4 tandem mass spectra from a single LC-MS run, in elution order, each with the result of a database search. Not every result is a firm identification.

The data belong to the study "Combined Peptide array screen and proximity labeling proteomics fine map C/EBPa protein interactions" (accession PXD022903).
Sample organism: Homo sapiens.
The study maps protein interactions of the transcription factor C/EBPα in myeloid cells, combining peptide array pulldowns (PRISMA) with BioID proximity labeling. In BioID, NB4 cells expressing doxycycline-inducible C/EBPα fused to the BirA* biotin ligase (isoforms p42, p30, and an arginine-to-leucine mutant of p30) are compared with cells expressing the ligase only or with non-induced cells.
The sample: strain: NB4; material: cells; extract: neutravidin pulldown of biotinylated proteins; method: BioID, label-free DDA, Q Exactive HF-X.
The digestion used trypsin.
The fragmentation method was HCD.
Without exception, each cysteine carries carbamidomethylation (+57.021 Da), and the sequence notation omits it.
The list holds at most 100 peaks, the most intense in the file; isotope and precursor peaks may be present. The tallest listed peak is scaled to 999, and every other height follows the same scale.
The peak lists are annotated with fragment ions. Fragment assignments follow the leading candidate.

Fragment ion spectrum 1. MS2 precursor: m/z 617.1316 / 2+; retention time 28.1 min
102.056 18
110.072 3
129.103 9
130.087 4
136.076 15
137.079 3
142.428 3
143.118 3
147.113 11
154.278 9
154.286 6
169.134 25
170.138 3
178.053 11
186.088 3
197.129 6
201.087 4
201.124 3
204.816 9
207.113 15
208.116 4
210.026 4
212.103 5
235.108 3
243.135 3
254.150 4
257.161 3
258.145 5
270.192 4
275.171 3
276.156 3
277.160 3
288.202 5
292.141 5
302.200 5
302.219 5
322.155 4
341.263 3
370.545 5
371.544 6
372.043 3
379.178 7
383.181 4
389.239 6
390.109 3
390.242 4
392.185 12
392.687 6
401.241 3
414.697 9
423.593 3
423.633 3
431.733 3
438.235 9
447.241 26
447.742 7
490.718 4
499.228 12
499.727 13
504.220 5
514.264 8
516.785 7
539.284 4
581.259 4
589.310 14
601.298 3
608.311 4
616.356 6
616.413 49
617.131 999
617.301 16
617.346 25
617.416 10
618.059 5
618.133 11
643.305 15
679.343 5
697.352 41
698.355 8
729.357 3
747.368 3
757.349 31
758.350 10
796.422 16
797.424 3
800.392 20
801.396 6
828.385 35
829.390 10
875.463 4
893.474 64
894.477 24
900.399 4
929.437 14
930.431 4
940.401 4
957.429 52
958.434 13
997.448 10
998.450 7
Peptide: unidentified

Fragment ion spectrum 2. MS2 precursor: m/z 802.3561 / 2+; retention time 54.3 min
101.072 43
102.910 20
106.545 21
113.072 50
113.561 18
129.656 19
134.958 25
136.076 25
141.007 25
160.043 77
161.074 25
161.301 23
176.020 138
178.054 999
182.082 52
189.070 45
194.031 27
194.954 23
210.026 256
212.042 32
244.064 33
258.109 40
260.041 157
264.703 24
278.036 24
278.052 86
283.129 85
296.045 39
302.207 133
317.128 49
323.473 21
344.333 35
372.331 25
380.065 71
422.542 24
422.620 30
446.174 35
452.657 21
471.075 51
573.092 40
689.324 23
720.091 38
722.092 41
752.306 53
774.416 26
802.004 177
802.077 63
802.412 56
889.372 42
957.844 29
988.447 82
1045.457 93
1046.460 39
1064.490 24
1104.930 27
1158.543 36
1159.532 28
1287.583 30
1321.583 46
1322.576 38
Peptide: unassigned

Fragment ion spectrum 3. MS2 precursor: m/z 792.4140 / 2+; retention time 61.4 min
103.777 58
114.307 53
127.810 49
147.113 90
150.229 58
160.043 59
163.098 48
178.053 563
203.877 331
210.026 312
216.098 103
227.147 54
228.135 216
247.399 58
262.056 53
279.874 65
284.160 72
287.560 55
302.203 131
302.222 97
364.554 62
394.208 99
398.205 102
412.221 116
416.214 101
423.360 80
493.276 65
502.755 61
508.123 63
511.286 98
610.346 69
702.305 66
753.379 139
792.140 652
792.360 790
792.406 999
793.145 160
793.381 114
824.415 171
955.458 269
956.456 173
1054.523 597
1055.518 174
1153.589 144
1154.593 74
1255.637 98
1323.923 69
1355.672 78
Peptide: not identified

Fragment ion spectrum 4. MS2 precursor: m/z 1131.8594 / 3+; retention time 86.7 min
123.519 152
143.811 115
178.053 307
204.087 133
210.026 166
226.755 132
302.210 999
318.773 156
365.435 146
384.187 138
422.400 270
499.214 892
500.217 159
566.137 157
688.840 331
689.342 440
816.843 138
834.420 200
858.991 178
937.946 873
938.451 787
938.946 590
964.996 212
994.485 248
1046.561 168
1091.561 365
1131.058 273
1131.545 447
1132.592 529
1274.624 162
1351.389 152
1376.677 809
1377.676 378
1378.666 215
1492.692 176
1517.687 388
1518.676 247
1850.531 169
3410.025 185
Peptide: no peptide assigned